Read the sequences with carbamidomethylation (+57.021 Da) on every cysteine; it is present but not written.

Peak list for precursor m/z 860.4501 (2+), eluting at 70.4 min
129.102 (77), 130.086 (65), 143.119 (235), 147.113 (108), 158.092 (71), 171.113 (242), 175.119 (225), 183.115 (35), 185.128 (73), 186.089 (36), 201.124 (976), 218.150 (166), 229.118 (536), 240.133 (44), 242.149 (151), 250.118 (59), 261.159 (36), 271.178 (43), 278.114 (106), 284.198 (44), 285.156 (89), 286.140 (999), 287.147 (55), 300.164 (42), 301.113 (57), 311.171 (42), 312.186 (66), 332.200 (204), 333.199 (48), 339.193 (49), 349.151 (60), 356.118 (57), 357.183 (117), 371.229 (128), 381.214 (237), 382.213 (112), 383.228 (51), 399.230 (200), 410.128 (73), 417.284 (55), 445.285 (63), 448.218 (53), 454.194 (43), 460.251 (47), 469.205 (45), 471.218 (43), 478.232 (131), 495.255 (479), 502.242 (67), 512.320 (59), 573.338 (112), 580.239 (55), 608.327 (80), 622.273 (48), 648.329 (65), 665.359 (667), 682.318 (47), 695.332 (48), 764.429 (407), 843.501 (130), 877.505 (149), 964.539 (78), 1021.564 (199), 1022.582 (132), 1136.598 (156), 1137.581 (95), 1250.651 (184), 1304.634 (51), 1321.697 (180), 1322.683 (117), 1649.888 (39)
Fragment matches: b3 = 286.14, a2 = 201.12, y6 = 665.36, b2 = 229.12, y4 = 495.26, y7 = 764.43, int IG = 171.11, y3 = 381.21, int IG-28 = 143.12, b4 = 399.23, y10 = 1021.56, y12 = 1250.65, y13 = 1321.70, y2 = 218.15, y11 = 1136.60, int GLA = 242.15, y8 = 877.51, y4-17 = 478.23, a4 = 371.23, b14-17 = 1322.68, y1 = 147.11, int NY = 278.11, int GIN = 285.16, y9 = 964.54, y1-18 = 129.10, int LA = 185.13, int AN-28 = 158.09, y6-17 = 648.33, y1-17 = 130.09, int NYA = 349.15, int NY-28 = 250.12, int AND = 301.11, int GINY = 448.22, y13-17 = 1304.63, b7-17 = 682.32, int IGL = 284.20, int AN = 186.09
Possible identities:
#1 DIGLANDGSIVGINYAK - firm, 99%
Modified residues: none; Monoisotopic mass: 1718.8839 Da; Bond coverage: 14 of 16; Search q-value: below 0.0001; From protein: Maltooligosaccharide ABC transporter solute-binding lipoprotein (malX, P59213); Location: 221-237; Taxon: Streptococcus pneumoniae; Neutral mass: 1718.886 Da

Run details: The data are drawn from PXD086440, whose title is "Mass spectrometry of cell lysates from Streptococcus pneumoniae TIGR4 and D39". Species listed for the study: Streptococcus pneumoniae TIGR4 and Streptococcus pneumoniae D39. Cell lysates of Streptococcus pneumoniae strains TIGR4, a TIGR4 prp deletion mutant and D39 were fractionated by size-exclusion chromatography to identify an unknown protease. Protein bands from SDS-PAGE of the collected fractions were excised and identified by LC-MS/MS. The sample: strain: TIGR4; genotype: wild type; material: cell lysate; extract: size-exclusion fractions 4-5, >10 kDa, SDS-PAGE band. Peptides were produced with trypsin as the protease. Measurements were performed with Q Exactive HF as the instrument.